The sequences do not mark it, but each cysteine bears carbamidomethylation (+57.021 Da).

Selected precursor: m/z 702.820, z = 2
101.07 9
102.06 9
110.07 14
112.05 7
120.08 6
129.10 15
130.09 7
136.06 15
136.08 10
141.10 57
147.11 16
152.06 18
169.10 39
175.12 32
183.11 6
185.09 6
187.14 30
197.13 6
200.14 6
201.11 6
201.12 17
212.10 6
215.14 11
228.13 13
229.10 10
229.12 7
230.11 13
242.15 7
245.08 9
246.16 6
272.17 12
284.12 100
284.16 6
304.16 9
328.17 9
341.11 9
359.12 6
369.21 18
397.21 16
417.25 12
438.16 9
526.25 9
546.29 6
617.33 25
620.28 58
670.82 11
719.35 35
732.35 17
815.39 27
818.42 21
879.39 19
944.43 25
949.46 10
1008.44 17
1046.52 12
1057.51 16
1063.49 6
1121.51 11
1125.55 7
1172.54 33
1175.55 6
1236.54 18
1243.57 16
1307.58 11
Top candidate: EDNPMVVPTCSR [98%]
Mods: only the fixed ones
Formula: C56H93N17O21S2
Share of listed intensity explained: 21%
Protein: Valine--tRNA ligase (glp-4, Q9U1Q4)
Protein positions: 436-447
Organism: Caenorhabditis elegans
Peak identities: a1 at 102.06 | y1 at 175.12 | b2 at 245.08 | internal-PMV at 328.17 | b3-H2O at 341.11 | b3 at 359.12 | b4-H2O at 438.16 | y5 at 620.28 | y6 at 719.35 | y7 at 818.42 | y8 at 949.46 | y9 at 1046.52
Likely interfering peptide: PADLEM(+15.99)DAEIER [z=2] - b2 at 169.10 | b3 at 284.12 | y2 at 304.16 | b4 at 397.21 | y3 at 417.25 | b5 at 526.25 | y4 at 546.29 | y5 at 617.33 | y6 at 732.35 | y7 at 879.39 | y8 at 1008.44 | y9 at 1121.51 | y10 at 1236.54 | y11 at 1307.58

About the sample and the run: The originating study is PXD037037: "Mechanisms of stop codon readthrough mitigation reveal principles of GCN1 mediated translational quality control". Species listed for the study: Caenorhabditis elegans and Homo sapiens. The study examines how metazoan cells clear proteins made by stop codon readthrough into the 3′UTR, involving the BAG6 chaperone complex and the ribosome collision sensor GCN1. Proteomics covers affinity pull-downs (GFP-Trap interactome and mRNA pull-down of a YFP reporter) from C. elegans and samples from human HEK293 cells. Protease used: trypsin. Spectra were recorded on Q Exactive HF using HCD fragmentation.